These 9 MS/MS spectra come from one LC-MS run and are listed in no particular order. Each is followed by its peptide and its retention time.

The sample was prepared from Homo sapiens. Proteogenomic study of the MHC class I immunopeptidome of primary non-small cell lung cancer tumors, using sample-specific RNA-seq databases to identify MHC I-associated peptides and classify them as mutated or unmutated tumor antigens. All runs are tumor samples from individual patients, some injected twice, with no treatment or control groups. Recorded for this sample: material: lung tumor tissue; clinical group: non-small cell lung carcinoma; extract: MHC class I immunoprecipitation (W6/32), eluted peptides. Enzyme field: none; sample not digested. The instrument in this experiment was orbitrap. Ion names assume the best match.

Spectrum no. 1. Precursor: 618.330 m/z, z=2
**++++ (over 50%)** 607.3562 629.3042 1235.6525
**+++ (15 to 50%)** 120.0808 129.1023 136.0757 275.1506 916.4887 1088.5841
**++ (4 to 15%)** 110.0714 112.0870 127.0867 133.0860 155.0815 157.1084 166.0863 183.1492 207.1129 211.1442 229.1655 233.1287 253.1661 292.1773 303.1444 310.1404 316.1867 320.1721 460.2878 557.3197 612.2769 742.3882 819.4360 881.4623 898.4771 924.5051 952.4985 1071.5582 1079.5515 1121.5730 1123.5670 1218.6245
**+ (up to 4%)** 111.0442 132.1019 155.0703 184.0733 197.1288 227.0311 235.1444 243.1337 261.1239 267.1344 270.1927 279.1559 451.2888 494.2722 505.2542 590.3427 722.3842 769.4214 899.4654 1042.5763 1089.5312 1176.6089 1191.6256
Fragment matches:
166.09: y1
267.13: y2
494.27: y4
607.36: y5
722.38: y6
819.44: y7
916.49: y8
1079.55: y9
320.17: b2
629.30: b5
742.39: b6
899.47: y8-NH3
303.14: b2-NH3
612.28: b5-NH3
881.46: b7-NH3
952.50: b8-NH3
292.18: a2
1235.65: precursor
233.13: YP-CO internal
261.12: YP internal
270.19: IR internal
310.14: PPD internal
112.09: imm R-NH3
120.08: imm F
136.08: imm Y
Suggested sequence: RYPPDIRATF 99%
RT (min): 49.1

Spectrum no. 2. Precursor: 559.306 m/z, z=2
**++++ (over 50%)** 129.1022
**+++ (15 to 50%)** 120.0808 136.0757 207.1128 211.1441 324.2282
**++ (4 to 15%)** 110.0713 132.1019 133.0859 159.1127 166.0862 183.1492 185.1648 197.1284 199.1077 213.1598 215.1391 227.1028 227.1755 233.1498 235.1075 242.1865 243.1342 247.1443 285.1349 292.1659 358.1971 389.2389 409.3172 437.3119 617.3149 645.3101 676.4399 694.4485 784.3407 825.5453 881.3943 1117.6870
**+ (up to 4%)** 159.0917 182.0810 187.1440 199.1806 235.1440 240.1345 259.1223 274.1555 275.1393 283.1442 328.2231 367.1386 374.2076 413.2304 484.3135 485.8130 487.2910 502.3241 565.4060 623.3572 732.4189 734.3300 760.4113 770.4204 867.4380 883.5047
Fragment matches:
132.10: y1
358.20: y3
770.42: y6
883.50: y7
235.11: b2
623.36: b5
760.41: b6
243.13: y2-H2O
207.11: a2
732.42: a6
110.07: imm H
120.08: imm F
Suggested sequence: SFLKFHPEL 98%
RT (min): 61.2

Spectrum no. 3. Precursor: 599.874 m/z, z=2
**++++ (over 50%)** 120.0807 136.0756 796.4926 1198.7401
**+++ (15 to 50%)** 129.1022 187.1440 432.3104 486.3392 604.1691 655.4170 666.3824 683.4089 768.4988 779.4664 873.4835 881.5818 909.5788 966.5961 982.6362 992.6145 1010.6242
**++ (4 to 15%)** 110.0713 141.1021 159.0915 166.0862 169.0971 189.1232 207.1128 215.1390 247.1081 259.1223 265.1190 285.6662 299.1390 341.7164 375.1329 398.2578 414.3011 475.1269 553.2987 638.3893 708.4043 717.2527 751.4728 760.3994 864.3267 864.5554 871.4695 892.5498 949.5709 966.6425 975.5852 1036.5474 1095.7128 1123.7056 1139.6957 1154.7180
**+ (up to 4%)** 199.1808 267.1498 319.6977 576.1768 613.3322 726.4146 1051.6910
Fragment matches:
189.12: y2
683.41: b5
796.49: b6
909.58: b7
1010.62: b8
1123.71: b9
553.30: b4-NH3
666.38: b5-NH3
779.47: b6-NH3
892.55: b7-NH3
992.61: b8-H2O
655.42: a5
768.50: a6
881.58: a7
982.64: a8
1095.71: a9
1198.74: precursor
159.09: imm W
Suggested sequence: RRAWILLTLG 99%
RT (min): 74.7

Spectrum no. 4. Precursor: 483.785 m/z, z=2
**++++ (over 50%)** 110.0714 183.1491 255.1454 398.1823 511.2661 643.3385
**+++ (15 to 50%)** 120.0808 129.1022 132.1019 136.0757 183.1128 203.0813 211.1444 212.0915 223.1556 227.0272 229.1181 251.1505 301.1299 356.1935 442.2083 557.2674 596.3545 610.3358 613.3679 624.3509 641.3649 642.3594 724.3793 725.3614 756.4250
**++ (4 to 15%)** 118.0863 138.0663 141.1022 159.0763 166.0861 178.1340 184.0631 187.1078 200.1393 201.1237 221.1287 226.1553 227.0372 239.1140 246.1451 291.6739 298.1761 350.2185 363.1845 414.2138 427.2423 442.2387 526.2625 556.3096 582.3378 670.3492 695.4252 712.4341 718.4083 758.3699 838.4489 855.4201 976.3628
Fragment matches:
118.09: y1
255.15: y2
356.19: y3
556.31: y5
643.34: y6
756.43: y7
427.24: y8++
211.14: b2
183.15: a2
298.18: PLS internal
110.07: imm H
Suggested sequence: LPLSSLTHV 99%
RT (min): 57.0

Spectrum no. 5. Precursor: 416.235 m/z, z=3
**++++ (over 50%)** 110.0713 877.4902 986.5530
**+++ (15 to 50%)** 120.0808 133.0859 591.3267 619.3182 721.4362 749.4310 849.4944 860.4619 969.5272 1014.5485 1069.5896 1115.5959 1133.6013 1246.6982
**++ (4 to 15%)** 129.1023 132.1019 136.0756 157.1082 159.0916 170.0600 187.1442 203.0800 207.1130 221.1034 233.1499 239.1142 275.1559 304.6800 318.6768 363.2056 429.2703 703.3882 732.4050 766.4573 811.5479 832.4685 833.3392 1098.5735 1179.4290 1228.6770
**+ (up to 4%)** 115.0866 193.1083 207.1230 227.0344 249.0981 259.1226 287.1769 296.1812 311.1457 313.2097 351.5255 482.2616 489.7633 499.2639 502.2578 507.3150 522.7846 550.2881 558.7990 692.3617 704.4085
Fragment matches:
132.10: y1
233.15: y2
313.21: b2
157.11: b2++
318.68: b4++
749.43: b5
877.49: b6
1014.55: b7
1115.60: b8
296.18: b2-NH3
482.26: b3-NH3
619.32: b4-NH3
732.41: b5-NH3
860.46: b6-NH3
499.26: b7-NH3++
1098.57: b8-NH3
721.44: a5
849.49: a6
986.55: a7
1246.70: precursor
221.10: HT-H2O internal
239.11: HT internal
110.07: imm H
159.09: imm W
Suggested sequence: RRWHLQHTL 99%
RT (min): 32.9

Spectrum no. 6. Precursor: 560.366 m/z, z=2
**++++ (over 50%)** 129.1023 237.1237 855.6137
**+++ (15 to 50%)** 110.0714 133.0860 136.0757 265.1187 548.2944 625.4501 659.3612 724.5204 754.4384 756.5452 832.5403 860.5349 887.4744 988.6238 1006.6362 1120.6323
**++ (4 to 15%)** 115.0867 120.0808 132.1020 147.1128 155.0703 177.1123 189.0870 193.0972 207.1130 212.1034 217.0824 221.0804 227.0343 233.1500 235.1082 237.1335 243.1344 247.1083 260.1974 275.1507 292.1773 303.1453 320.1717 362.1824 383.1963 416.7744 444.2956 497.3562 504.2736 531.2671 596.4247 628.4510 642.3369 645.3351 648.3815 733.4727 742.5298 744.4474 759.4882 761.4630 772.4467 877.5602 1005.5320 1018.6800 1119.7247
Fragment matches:
132.10: y1
260.20: y2
628.45: y5
756.55: y6
855.61: y7
1018.68: y8
265.12: b2
648.38: b5
761.46: b6
860.53: b7
988.62: b8
247.11: b2-H2O
744.45: b6-NH3
237.12: a2
733.47: a6
832.54: a7
1119.72: precursor
497.36: VKRL internal
136.08: imm Y
Suggested sequence: TYVKRLVKI 99%
Looks chimeric with: RYPNKLDTI (2+), giving y2 233.15, b2 320.17, b4 531.27, b5 659.36, b6 772.45, b7 887.47
RT (min): 35.8

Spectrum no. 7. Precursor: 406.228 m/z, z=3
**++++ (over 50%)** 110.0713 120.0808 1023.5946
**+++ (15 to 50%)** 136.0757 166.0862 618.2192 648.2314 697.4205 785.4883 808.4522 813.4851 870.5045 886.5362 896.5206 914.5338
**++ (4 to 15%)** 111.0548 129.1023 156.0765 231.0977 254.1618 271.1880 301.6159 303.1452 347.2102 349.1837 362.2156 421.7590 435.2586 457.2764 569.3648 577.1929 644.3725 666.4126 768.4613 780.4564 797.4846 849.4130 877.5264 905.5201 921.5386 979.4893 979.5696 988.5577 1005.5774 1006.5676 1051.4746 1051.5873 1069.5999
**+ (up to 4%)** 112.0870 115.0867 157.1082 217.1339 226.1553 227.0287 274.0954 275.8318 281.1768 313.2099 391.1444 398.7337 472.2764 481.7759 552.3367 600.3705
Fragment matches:
166.09: y1
303.15: y2
313.21: b2
157.11: b2++
569.36: b4
666.41: b5
813.49: b6
914.53: b7
1051.59: b8
552.34: b4-NH3
398.73: b6-NH3++
896.52: b7-H2O
785.49: a6
886.54: a7
1023.59: a8
110.07: imm H
112.09: imm R-NH3
120.08: imm F
Suggested sequence: RRKQPFTHF 99%
RT (min): 27.5

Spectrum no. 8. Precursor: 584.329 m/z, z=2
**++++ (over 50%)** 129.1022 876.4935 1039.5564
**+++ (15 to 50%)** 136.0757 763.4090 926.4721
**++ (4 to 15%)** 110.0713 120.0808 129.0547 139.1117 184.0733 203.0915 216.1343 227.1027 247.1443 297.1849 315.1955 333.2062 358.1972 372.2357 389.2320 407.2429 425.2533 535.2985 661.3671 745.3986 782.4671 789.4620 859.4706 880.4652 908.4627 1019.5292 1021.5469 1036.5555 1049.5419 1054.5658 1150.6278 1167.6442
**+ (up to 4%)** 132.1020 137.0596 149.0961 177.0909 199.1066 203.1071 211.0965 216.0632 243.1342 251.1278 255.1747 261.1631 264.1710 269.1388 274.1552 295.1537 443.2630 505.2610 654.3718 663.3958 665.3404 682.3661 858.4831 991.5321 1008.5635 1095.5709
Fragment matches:
132.10: y1
358.20: y3
505.26: y4
661.37: y5
789.46: y6
876.49: y7
1039.56: y8
663.40: b5
1036.56: b8
243.13: y2-H2O
858.48: y7-H2O
859.47: y7-NH3
1021.55: y8-H2O
274.16: b2-H2O
1019.53: b8-NH3
264.17: a2
1008.56: a8
1167.64: precursor
199.11: PE-CO internal
216.13: SK internal
227.10: PE internal
372.24: SKR internal
535.30: YSKR internal
120.08: imm F
136.08: imm Y
Suggested sequence: KYSKRFPEL 99%
RT (min): 39.9

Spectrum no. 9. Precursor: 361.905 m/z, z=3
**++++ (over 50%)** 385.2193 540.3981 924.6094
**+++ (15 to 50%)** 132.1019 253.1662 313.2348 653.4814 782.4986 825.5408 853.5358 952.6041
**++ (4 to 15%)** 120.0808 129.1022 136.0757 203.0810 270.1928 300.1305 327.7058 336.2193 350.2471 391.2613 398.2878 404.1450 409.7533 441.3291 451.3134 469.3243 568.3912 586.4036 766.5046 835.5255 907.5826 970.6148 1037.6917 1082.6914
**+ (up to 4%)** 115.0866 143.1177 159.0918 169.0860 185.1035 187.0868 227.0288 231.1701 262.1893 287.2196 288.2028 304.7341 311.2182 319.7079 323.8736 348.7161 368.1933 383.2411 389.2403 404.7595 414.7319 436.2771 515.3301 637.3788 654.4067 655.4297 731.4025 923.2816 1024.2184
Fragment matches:
132.10: y1
231.17: y2
586.40: y5
350.25: y6++
970.61: y8
270.19: b2
385.22: b3
654.41: b5
327.71: b5++
782.50: b6
853.54: b7
952.60: b8
253.17: b2-NH3
368.19: b3-NH3
637.38: b5-NH3
383.24: b6-NH3++
835.53: b7-H2O
825.54: a7
924.61: a8
398.29: IRK internal
469.32: IRKA internal
Suggested sequence: IRDIRKAVL 99%
RT (min): 34.7